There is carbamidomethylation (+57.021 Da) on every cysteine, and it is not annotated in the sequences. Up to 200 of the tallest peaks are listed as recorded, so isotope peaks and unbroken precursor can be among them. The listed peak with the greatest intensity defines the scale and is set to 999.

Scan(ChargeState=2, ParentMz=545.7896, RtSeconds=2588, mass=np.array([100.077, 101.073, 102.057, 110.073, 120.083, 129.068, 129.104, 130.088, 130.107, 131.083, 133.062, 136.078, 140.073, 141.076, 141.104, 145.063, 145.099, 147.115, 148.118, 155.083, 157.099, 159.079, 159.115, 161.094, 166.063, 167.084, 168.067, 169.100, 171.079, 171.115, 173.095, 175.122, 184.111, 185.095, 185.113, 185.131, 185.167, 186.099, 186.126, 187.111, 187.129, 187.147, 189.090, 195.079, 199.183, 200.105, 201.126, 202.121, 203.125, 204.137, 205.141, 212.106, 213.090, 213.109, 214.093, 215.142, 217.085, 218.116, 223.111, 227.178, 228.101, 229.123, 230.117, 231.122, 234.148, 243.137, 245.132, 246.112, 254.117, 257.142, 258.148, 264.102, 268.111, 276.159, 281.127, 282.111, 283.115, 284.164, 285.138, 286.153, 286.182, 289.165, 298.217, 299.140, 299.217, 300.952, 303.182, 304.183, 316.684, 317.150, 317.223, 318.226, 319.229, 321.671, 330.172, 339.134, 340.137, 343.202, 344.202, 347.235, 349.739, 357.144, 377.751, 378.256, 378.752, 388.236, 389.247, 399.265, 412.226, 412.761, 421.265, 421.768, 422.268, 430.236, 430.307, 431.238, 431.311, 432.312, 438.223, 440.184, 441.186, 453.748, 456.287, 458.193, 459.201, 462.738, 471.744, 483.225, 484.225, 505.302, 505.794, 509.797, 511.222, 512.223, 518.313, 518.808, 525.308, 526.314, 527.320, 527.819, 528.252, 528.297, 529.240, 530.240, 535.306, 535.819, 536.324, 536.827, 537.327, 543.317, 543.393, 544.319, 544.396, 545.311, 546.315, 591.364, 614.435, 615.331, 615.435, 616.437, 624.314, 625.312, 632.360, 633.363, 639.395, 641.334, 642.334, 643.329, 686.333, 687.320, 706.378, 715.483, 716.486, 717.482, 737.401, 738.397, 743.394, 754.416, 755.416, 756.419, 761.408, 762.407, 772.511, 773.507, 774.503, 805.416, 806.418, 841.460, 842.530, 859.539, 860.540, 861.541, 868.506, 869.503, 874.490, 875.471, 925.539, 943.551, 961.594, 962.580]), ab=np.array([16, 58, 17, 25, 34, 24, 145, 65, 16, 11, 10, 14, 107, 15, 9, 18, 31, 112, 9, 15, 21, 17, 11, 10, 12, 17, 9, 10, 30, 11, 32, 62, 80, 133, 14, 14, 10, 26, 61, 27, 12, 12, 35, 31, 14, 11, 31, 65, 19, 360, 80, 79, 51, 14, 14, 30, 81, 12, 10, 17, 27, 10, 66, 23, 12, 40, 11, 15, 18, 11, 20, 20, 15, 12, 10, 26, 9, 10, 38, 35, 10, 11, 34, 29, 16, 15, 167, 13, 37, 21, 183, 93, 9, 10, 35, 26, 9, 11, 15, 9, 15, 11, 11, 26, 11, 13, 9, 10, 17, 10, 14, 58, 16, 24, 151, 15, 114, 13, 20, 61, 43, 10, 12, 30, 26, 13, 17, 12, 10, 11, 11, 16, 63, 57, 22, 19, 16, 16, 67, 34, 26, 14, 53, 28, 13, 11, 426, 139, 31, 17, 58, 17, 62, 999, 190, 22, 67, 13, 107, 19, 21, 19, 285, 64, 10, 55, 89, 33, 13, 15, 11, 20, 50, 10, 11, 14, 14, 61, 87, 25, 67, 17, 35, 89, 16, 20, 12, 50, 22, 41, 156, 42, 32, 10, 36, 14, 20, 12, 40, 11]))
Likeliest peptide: TDIEPFVNR - fairly high
Modified residues: none; Molecular formula: C48H75N13O16; Monoisotopic mass: 1089.5455 Da; Error: +17.6 ppm; Intensity explained: 10%; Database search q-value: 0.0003
Annotated peaks: [(102.057, "E immonium"), (120.083, "F immonium"), (175.122, "y1"), (189.090, "a2"), (217.085, "b2"), (289.165, "y2"), (316.684, "y5++"), (330.172, "b3"), (388.236, "y3"), (535.306, "y4"), (615.331, "y5-NH3"), (632.360, "y5"), (633.363, "y5 isotope"), (743.394, "y6-H2O"), (761.408, "y6"), (762.407, "y6 isotope"), (874.490, "y7")]

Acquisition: Sample details: material: bacterial cells; medium: meat simulation medium; time: exponential growth phase. Protease used: trypsin. The measurements used Q Exactive HF-X as the mass spectrometer and HCD for fragmentation.